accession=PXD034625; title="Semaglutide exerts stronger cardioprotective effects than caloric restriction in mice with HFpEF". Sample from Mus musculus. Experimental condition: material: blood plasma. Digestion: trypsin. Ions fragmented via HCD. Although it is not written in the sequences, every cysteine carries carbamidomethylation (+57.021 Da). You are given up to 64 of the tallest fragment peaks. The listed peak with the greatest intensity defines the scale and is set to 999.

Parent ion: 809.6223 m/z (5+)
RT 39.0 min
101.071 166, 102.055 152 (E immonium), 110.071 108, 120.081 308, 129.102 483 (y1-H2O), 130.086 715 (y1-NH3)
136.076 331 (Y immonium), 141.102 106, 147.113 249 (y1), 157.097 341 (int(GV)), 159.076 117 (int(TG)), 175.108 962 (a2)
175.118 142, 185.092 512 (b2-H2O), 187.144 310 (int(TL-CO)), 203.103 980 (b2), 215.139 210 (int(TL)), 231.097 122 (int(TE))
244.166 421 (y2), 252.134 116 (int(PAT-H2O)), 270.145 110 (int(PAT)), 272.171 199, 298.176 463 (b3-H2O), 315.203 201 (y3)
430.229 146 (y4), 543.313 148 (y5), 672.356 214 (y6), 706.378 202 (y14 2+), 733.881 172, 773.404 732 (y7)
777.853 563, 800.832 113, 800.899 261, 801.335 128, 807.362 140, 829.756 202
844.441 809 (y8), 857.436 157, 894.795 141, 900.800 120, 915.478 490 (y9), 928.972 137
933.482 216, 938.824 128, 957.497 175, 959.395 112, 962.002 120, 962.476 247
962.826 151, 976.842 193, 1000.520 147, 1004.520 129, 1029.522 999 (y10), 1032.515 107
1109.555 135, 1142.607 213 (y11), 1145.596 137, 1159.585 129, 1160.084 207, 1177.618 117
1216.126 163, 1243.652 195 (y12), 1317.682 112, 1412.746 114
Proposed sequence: TTLTGLRPGTEYGIGVSAVKGDKESDPATINAATEIDAPK
Estimated confidence: probable, 90%
Molecular formula: C174H287N47O63 | From protein: Tenascin (Tnc, Q80YX1) | Taxon: Mus musculus